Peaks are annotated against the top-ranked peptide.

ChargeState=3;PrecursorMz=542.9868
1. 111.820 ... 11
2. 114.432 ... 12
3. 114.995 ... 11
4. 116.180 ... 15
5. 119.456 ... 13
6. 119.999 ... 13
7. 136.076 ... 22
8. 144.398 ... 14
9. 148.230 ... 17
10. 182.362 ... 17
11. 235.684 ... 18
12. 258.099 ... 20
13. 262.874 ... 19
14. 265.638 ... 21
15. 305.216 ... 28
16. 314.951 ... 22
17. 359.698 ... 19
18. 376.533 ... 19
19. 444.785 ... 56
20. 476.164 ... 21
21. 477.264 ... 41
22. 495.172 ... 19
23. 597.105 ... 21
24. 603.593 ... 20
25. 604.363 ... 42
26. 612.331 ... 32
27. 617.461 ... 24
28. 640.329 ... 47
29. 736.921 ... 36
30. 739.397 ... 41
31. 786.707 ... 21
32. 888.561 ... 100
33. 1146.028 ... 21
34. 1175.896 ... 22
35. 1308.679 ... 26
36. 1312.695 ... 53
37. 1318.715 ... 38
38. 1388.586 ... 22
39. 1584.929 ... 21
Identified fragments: 888.561 -> y5, 444.785 -> y5++, 604.363 -> y8++ +GYV, 477.264 -> b2 +(tmtpro)-DG, 640.329 -> b3 +Y, 739.397 -> b4 +V, 612.331 -> a3, 136.076 -> imm Y, 305.216 -> tag ion
Shortlist:
#1 (tmtpro)-DGYVPPK(tmtpro)SR (95%)
Modified residues: a TMTpro tag on the N-terminus and a TMTpro tag on K7 | Chemical formula: C61[13C]14H121N15[15N]4O20 | Calculated monoisotopic mass: 1625.9386 Da | Error: -0.0 ppm | Intensity explained: 40% | From protein: Coronin-1A (Coro1a, O89053) | Location: 394-402 | Taxon: Mus musculus

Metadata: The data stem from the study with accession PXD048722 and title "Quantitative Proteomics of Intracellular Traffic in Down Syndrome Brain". The material is from Mus musculus. The study asks whether chronic fluoxetine treatment in young adulthood changes the synaptic proteome of the cerebral cortex in the Ts65Dn Down syndrome mouse model compared with euploid littermates. Male trisomic and euploid mice received fluoxetine or water from 28 to 88 days of age (4 per group), and synaptic fractions were compared by multiplexed quantitative proteomics. Sample conditions: strain: Ts65Dn x B6C3F1 offspring; material: cerebral cortex synaptic fraction; extract: Triton-insoluble synaptic fraction. Proteins were digested with trypsin. Data were collected on Orbitrap Fusion.